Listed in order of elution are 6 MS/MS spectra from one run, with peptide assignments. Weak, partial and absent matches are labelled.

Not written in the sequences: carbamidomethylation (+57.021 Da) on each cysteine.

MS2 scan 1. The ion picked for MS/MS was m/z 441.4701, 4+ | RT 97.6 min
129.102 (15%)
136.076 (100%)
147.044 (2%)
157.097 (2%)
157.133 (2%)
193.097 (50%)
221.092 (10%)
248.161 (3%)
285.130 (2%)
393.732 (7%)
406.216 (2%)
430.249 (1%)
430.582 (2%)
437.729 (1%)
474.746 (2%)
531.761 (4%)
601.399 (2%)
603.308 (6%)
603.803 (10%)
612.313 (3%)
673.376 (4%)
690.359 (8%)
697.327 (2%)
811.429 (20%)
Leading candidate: GYYGVQFHPEVTHTK (probable, 90%)
Modified residues: none; Neutral mass: 1761.851 Da
Fragment matches:
  129.102 y1-H2O
  136.076 Y immonium
  157.097 internal GV
  193.097 a2
  221.092 b2
  248.161 y2
  406.216 y7²⁺
  474.746 y8²⁺
  603.308 y10-H2O²⁺
  603.803 y10-NH3²⁺
  612.313 y10²⁺
  690.359 y12²⁺
  811.429 y7

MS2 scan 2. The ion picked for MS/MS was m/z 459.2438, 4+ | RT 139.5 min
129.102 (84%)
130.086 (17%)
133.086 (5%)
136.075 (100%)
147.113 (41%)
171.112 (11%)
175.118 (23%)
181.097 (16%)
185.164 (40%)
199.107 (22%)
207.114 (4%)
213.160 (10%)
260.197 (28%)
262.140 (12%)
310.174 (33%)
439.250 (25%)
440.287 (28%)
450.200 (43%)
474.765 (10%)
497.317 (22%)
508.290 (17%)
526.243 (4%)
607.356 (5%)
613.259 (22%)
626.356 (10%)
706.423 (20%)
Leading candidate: RIINEPTAAALAYGMDK (probable, 90%)
Modified residues: none; Neutral mass: 1832.946 Da
Fragment matches:
  129.102 y1-H2O
  130.086 y1-NH3
  136.075 Y immonium
  147.113 y1
  171.112 internal PT-CO
  181.097 internal PT-H2O
  199.107 internal PT
  262.140 y2
  439.250 b8-H2O²⁺
  450.200 y4
  474.765 b9-H2O²⁺
  497.317 b4
  613.259 y5
  626.356 b5

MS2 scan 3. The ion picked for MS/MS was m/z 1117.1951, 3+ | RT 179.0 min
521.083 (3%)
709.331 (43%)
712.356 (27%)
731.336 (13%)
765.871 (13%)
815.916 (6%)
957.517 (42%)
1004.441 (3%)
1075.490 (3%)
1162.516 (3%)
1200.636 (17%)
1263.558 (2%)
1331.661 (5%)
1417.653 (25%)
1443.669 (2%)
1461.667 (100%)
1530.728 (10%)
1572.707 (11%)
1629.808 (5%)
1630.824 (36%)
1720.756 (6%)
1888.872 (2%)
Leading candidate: NALEEAGFKAADAEIVMQPTTSAELDQDGAEK (probable, 90%)
Modified residues: none; Neutral mass: 3348.563 Da
Fragment matches:
  709.331 b14²⁺
  731.336 y14²⁺
  765.871 b15²⁺
  1004.441 y9
  1075.490 y10
  1162.516 y11
  1263.558 y12
  1417.653 b14
  1443.669 y14-H2O
  1461.667 y14
  1530.728 b15
  1572.707 y15-NH3
  1629.808 b16
  1720.756 y16
Probable co-eluting peptide: VNGAFDPTTMGSVPNVGLMAQK/2 at m/z 1117.55, with y9 957.517, y12 1200.636, y16 1630.824, b19 1888.872

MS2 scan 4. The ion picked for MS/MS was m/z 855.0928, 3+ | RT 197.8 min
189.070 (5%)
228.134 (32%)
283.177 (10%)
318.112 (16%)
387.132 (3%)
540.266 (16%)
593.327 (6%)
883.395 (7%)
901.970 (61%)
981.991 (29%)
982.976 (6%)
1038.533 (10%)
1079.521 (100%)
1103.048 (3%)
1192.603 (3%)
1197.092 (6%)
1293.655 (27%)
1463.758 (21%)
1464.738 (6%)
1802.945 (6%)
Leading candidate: AVGMELCPELGITIPVGKDSMSMK (possible, 45%) or AVGMELCPELGLTIPVGKDSMSMK (possible, 45%)
I/L variants: identical fragment masses.
Neutral mass: 2562.257 Da
Fragment matches, assuming the first:
  189.070 internal GM
  228.134 b3
  318.112 internal GME
  387.132 internal CPE
  540.266 y10²⁺
  883.395 y8
  901.970 y17²⁺
  981.991 y18²⁺
  1038.533 y19²⁺
  1079.521 y10
  1103.048 y20²⁺
  1192.603 y11
  1197.092 y22²⁺
  1293.655 y12
  1463.758 y14
  1802.945 y17

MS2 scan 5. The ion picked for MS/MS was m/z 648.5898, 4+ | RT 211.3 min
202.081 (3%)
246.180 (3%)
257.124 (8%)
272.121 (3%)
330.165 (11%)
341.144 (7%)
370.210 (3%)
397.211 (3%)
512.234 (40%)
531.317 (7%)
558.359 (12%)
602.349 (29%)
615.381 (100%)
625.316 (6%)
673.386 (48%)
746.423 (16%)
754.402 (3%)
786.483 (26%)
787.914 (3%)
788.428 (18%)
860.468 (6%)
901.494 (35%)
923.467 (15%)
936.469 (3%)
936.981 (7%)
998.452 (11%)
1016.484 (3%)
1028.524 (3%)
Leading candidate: DGVSVAKEIELKDAFENMGAQLVK (probable, 90%)
Modified residues: none; Neutral mass: 2590.330 Da
Fragment matches:
  246.180 y2
  257.124 internal GAQ
  272.121 b3
  341.144 b4-H2O
  370.210 internal GAQL
  558.359 y5
  615.381 y6
  746.423 y7
  860.468 y8
  923.467 b17²⁺
  1028.524 b10

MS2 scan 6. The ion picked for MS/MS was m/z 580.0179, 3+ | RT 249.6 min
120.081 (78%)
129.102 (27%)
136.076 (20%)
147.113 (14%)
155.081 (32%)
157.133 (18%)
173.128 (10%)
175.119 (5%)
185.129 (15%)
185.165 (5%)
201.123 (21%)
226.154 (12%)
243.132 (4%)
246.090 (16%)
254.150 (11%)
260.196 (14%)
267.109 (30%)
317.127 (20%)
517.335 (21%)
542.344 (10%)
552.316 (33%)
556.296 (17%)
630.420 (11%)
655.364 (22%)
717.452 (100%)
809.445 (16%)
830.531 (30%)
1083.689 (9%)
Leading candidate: LAEELVPGVISLSGLLK (possible, 50%) or LAEEIVPGVLSLSGLLK (possible, 50%)
I/L variants: identical fragment masses.
Neutral mass: 1737.032 Da
Fragment matches, assuming the first:
  129.102 y1-H2O
  147.113 y1
  155.081 internal PG
  157.133 a2
  173.128 internal IS-CO
  185.129 b2
  201.123 internal IS
  254.150 internal VPG
  260.196 y2
  517.335 y5
  542.344 y11²⁺
  556.296 b5
  630.420 y6
  655.364 b6
  717.452 y7
  809.445 b8
  830.531 y8
  1083.689 y11

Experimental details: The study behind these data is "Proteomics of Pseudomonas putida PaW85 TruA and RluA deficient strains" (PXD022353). The sample was taken from Pseudomonas putida KT2440. Recorded for this sample: strain: PaW85 (KT2440 isogenic); material: whole cells; genotype: wild type; medium: M9 glucose + casamino acids; time: mid-log phase. The digest was prepared with trypsin. The instrument used was LTQ Orbitrap XL.